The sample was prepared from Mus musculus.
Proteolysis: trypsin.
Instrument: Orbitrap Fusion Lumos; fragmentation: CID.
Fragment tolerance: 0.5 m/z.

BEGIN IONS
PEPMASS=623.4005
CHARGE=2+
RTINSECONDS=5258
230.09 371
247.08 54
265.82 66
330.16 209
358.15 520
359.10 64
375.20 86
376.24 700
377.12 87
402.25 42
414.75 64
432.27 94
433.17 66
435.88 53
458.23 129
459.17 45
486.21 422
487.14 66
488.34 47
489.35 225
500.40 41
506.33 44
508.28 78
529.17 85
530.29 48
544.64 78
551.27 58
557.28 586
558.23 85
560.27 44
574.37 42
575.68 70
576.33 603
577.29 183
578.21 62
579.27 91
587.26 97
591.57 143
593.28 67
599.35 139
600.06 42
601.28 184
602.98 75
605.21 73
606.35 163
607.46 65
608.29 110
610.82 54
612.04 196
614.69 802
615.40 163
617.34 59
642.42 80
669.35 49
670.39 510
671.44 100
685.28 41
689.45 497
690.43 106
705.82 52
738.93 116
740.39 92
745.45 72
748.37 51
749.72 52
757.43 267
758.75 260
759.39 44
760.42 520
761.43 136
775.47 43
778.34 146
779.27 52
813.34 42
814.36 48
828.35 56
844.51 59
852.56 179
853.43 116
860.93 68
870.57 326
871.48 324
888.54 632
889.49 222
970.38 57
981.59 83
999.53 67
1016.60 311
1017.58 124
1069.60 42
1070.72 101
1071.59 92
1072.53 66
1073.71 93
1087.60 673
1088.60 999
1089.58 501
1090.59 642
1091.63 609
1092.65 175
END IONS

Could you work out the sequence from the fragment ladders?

The precursor appears at m/z 623.4005 with charge 2+; its neutral mass is 1244.786 Da.

Start at 19.018 (water plus a proton) and follow the y series from the C-terminus:
y1 376.24: +357.22 = K(+229.16)
y2 489.35: +113.11 = L/I
y3 576.33: +86.98 = S
y4 689.45: +113.12 = L/I
y5 760.42: +70.97 = A
y6 888.54: +128.12 = Q
From: last y ion; to: whole peptide (MH+); difference: 357.25 = Q with the terminal +229.16

The b-ion series, read from the N-terminus, with a start of 1.007 (one proton):
b1 358.15: +357.14 = Q with the terminal +229.16
b2 486.21: +128.06 = Q
b3 557.28: +71.07 = A
b4 670.39: +113.11 = L/I
b5 757.43: +87.04 = S
b6 870.57: +113.14 = L/I
From the last b ion to the whole peptide (MH+, less water): 357.21 = K(+229.16)

Calculated mass 1244.786 Da; matched peptide (tmt)-QQALSLK(tmt). The mass differences alone cannot distinguish L from I.

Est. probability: 0.99
Identified fragments: y1 at 376.24; y2 at 489.35; y3 at 576.33; y4 at 689.45; y5 at 760.42; y6 at 888.54; b1 at 358.15; b2 at 486.21; b3 at 557.28; b4 at 670.39; b5 at 757.43; b6 at 870.57; b5-NH3 at 740.39; b6-H2O at 852.56; a1 at 330.16; a2 at 458.23; a4 at 642.42; precursor-H2O 2+ at 614.69; b1 isotope at 359.10; y1 isotope at 377.12; b2 isotope at 487.14; b3 isotope at 558.23; y3 isotope at 577.29; y4 isotope at 690.43; y5 isotope at 761.43; y6 isotope at 889.49